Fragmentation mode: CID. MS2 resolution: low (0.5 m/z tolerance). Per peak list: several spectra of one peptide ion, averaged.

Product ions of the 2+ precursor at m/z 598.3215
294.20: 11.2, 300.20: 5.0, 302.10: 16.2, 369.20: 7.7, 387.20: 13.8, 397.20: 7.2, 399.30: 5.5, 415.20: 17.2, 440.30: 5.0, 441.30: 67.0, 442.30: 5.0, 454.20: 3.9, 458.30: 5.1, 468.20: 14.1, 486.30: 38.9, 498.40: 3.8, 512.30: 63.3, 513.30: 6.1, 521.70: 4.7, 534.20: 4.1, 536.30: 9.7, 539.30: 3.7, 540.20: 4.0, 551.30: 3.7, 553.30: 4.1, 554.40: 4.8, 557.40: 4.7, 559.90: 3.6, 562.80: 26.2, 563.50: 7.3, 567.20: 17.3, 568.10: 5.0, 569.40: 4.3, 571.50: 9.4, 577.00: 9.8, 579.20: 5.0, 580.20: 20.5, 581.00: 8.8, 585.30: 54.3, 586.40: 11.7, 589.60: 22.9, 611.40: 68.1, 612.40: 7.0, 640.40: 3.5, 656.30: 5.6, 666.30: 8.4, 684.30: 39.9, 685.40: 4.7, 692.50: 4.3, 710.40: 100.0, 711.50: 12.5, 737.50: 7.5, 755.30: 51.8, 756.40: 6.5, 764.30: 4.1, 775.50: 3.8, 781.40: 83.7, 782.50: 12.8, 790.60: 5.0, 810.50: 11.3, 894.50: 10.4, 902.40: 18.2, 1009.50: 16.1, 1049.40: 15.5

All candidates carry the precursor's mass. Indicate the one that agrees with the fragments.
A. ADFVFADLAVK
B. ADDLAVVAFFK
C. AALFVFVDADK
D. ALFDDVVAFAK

The answer is B. Matched b and y ions: 4 for A, 17 for B, 3 for C and 2 for D.

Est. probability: 0.99
Marked peaks:
294.20	y2
441.30	y3
512.30	y4
611.40	y5
710.40	y6
781.40	y7
894.50	y8
1009.50	y9
562.80	y10++
302.10	b3
415.20	b4
486.30	b5
585.30	b6
684.30	b7
755.30	b8
902.40	b9
1049.40	b10
397.20	b4-H2O
468.20	b5-H2O
567.20	b6-H2O
666.30	b7-H2O
737.50	b8-H2O
387.20	a4
589.60	p-H2O++
442.30	y3 isotope
513.30	y4 isotope
568.10	b6-H2O isotope
586.40	b6 isotope
612.40	y5 isotope
685.40	b7 isotope
711.50	y6 isotope
756.40	b8 isotope
782.50	y7 isotope